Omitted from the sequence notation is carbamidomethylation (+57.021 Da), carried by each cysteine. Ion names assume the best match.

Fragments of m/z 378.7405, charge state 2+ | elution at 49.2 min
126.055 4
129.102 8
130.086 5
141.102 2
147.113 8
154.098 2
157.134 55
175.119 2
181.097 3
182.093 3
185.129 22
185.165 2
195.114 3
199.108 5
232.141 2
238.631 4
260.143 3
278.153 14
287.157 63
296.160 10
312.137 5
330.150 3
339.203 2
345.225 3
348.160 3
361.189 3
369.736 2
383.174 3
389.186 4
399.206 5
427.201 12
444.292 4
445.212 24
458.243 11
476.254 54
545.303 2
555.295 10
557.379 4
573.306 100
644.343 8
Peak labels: y1 at 175.119, b2-H2O at 182.093, y2 at 232.141, b3-NH3 at 296.160, y3 at 345.225, precursor-H2O 2+ at 369.736, y4 at 444.292, y5 at 557.379
Best match: QAIVIGR
Probability: 90%
Mods: none
Monoisotopic mass: 755.4654 Da
Share of listed intensity explained: 6%
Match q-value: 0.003
Residues the ladder does not order: Q1-A2

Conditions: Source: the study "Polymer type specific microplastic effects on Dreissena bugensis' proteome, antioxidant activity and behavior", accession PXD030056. The sample analysed here came from Dreissena rostriformis bugensis. Sample details: material: digestive gland. The protein sample was treated with trypsin for digestion. For these measurements the instrument was Q Exactive HF-X.